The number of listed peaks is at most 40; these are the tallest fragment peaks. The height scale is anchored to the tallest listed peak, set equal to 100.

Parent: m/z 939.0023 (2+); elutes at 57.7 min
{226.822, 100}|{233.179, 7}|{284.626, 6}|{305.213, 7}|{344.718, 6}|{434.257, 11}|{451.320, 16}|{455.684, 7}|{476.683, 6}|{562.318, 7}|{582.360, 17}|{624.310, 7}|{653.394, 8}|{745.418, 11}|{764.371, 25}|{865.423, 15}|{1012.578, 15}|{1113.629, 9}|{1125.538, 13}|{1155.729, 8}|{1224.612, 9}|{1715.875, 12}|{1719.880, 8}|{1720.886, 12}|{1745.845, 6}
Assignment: (tmtpro)-EQSDTPYVAMK(tmtpro)
Probability correct: 0.99
Mods: a TMTpro tag on the N-terminus and a TMTpro tag on K11
Chemical formula: C70[13C]14H135N15[15N]4O26S
Theoretical neutral mass: 1875.9897 Da
Bond coverage: 8 of 10
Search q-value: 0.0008
From protein: Zinc protease (Bd3869, Q6MGQ5)
Position in protein: 475-485
Assigned peaks:
cleaved tag 305.213
b1 434.257
y1 451.320
b2 562.318
y2 582.360
y3 653.394
b4 764.371
b5 865.423
y6 1012.578
y7 1113.629
b7 1125.538
b8 1224.612

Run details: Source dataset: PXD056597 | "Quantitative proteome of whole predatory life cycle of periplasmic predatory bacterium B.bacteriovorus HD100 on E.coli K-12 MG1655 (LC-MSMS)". Sample source (organism): Bdellovibrio bacteriovorus HD100. Conditions of this sample: strain: HD100 and K-12 MG1655; material: cell pellet; genotype: wild type; medium: Ca/HEPES buffer. Enzymatic digestion was performed using trypsin. Which instrument? Orbitrap Fusion Lumos.